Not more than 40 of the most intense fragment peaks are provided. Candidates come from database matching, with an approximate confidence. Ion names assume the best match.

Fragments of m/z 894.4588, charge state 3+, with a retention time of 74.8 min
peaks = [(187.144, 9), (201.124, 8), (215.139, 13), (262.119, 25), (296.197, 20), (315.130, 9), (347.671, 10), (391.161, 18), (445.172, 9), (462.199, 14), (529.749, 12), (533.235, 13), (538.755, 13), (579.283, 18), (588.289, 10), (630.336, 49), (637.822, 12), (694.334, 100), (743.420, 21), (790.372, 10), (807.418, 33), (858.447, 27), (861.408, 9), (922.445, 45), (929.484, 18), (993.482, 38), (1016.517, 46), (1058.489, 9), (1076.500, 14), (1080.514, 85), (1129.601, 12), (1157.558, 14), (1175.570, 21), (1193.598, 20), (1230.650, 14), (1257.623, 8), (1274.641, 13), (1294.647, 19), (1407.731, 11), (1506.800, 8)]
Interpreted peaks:
int LT-CO 187.144
int TV 201.124
int LT 215.139
b2+ 262.119
int NEA 315.130
y6++ 347.671
b3+ 391.161
b4-NH3+ 445.172
b4+ 462.199
b5+ 533.235
y6-CH4SO+ 630.336
y6+ 694.334
y7-CH4SO+ 743.420
b8+ 790.372
y7+ 807.418
y8-CH4SO+ 858.447
b9+ 861.408
y8+ 922.445
y9-CH4SO+ 929.484
y9+ 993.482
y10-CH4SO+ 1016.517
b11-H2O+ 1058.489
b11+ 1076.500
y10+ 1080.514
y11-CH4SO+ 1129.601
b12-H2O+ 1157.558
b12+ 1175.570
y11+ 1193.598
y12-CH4SO+ 1230.650
b13-NH3+ 1257.623
b13+ 1274.641
y12+ 1294.647
y13+ 1407.731
y14+ 1506.800
What it could be:
* FNEAASGLANTVVLTISADLPFAM(ox)GR	very strong, 99%
PTMs: oxidation on M24 | Theoretical neutral mass: 2680.3531 Da | Precursor error: +0.6 ppm | Explained intensity: 90% | Backbone bonds with an ion: 16 of 25 | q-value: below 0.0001 | Measured neutral mass: 2680.355 Da

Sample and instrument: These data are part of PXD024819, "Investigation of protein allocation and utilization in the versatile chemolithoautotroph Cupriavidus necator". Sample organism: Cupriavidus necator H16. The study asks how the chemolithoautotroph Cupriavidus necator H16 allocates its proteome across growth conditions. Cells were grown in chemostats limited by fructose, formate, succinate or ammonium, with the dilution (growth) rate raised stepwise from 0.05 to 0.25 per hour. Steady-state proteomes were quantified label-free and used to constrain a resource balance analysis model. Recorded for this sample: strain: H16 (DSM 428); genome: GCA_000009285.2; material: whole cells; setting: chemostat steady state; medium: minimal medium, ammonium limitation (fructose carbon source); dilution rate: 0.20 per hour. Digestion was done with trypsin. MS2 spectra: HCD, acquired on Q Exactive HF.